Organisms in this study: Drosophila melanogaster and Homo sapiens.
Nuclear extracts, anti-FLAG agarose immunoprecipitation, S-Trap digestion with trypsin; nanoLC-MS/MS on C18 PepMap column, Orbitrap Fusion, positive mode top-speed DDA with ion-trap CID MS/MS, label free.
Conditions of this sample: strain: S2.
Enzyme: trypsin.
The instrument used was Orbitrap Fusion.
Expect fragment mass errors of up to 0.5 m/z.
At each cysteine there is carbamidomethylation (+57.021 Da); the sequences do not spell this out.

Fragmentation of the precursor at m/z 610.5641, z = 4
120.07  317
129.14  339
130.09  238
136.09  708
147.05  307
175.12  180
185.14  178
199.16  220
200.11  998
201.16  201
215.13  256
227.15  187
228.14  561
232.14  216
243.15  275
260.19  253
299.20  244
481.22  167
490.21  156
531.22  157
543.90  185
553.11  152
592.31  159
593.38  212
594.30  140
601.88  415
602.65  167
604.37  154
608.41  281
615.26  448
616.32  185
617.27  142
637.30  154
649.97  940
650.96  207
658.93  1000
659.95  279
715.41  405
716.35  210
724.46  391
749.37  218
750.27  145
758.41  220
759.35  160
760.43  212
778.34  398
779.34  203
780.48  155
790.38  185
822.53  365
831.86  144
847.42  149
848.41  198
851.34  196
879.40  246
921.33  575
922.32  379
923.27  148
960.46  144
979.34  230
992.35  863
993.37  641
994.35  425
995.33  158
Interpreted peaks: 147.05: y1 +K, 260.19: y2 +L, 615.26: y5 +NQL, 778.34: y6 +Y, 879.40: y7 +T, 992.35: y8 +L, 185.14: b2 +IA, 848.41: b7, 543.90: b9^2+ +TH, 608.41: b10^2+ +E, 658.93: b11^2+ +T, 724.46: b12^2+ +M, 831.86: b14^2+ +LT, 649.97: b11-H2O^2+, 715.41: b12-H2O^2+, 822.53: b14-H2O^2+, 136.09: imm Y, 616.32: y5 isotope, 779.34: y6 isotope, 993.37: y8 isotope
Candidate: IASHYYLTHETMLTYNQLLK, 0.99
Modified residues: none | Elemental formula: C112H171N27O32S | Monoisotopic mass: 2438.2304 Da | Matched intensity: 44% | Cleavages seen: 11 of 19 | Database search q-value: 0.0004 | Taxon: Drosophila melanogaster | Neutral mass: 2438.227 Da